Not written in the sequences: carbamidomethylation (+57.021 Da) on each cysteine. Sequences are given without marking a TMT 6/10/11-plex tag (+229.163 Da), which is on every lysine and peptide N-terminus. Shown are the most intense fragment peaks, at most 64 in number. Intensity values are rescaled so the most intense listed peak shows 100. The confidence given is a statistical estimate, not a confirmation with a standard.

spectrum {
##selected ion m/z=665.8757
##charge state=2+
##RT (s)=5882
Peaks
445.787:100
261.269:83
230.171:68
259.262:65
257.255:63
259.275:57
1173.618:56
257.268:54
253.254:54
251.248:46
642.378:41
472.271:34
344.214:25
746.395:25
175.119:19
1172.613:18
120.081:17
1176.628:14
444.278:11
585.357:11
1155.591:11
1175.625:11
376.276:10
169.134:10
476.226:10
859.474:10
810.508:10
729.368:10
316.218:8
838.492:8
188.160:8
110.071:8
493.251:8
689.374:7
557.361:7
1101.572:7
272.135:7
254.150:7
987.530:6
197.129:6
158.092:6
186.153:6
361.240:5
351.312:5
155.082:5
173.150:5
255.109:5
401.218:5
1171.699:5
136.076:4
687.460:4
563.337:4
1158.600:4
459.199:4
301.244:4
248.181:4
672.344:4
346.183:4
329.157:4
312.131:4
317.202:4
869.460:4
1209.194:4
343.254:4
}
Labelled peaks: 175.12 -> y1 +R | 346.18 -> y3 +GN | 493.25 -> y4 +F | 689.37 -> y6 +PV | 746.40 -> y7 +G | 859.47 -> y8 +L | 987.53 -> y9 +Q | 344.21 -> b1 +N | 472.27 -> b2 +Q | 585.36 -> b3 +L | 642.38 -> b4 +G | 838.49 -> b6 +PV | 158.09 -> y1-NH3 | 272.14 -> y2-NH3 | 329.16 -> y3-NH3 | 476.23 -> y4-NH3 | 672.34 -> y6-NH3 | 729.37 -> y7-NH3 | 316.22 -> a1 | 444.28 -> a2 | 557.36 -> a3 | 810.51 -> a6 | 254.15 -> internal GPV | 401.22 -> internal GPVF | 120.08 -> immonium F | 230.17 -> tag ion
Ranked matches: {"NQLGPVFGNR": "99%"}
Modifications: only the fixed ones; Molecular formula: C56[13C]4H96N17[15N]O16; Monoisotopic mass: 1329.7356 Da; Precursor mass error: +0.9 ppm; Bonds covered: 7 of 9; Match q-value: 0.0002; Protein: Lectin, mannose-binding 2 (MGAL_10B082932, A0A8B6ECB0); Measured neutral mass: 1329.737 Da

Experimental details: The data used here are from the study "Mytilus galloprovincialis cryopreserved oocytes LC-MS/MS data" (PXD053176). Sample organism: Mytilus galloprovincialis. Experimental condition: material: oocytes; multiplexed conditions: seawater control, DMSO 1.5 M, ethylene glycol 1.5 M, each cryoprotectant with flash freezing or monitored slow freezing; fraction: 6. Digestion of the proteins employed trypsin. Spectrometer: LTQ Orbitrap Elite.